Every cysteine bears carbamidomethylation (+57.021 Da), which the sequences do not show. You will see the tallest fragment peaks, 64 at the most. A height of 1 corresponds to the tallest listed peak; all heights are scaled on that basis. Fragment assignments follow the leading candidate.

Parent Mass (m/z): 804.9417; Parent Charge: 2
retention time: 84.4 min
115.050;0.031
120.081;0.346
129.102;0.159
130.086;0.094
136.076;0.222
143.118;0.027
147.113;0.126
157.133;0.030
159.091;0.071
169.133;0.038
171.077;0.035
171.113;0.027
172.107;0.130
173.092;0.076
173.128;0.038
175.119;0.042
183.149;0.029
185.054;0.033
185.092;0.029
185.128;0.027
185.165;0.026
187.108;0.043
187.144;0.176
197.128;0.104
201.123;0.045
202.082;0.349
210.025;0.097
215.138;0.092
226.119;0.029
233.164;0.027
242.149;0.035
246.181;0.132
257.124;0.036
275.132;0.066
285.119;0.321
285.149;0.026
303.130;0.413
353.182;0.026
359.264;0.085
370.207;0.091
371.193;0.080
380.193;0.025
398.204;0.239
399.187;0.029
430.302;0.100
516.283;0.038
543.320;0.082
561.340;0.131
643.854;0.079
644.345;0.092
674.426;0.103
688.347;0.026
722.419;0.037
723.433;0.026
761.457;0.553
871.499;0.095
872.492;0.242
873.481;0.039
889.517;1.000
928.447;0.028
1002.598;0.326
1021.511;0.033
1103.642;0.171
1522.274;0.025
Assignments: 147.113: y(1)+, 246.181: y(2)+, 359.264: y(3)+, 430.302: y(4)+, 561.340: y(5)+, 674.426: y(6)+, 761.457: y(7)+, 889.517: y(8)+, 1002.598: y(9)+, 1103.642: y(10)+, 129.102: y(1)-H2O+, 130.086: y(1)-NH3+, 871.499: y(8)-H2O+, 872.492: y(8)-NH3+, 543.320: y(10)-H2O++, 643.854: y(12)-H2O++, 644.345: y(12)-NH3++, 157.133: int. AI-CO, 173.128: int. SI-CO, 185.128: int. AI, 187.144: int. TI-CO, 197.128: int. TI-H2O, 201.123: int. SI, 202.082: int. SN, 215.138: int. TI, 242.149: int. IQ, 285.119: int. SNT-H2O, 303.130: int. SNT, 136.076: imm Y
Leading candidate: [Acetyl]-VYSNTIQSIMAIVK
Match probability: 0.90
Next best: n/a
Share of listed intensity explained: 73%
Cleavages seen: 10 of 13
Species: Homo sapiens
Residues whose order the peaks leave open: V1-N4

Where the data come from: Sample: Homo sapiens. Sample details: material: lung tissue; clinical group: adjacent non-malignant lung tissue; method: nanoLC-MS/MS, Q Exactive Plus, data-dependent, label-free. Fragmentation technique: HCD.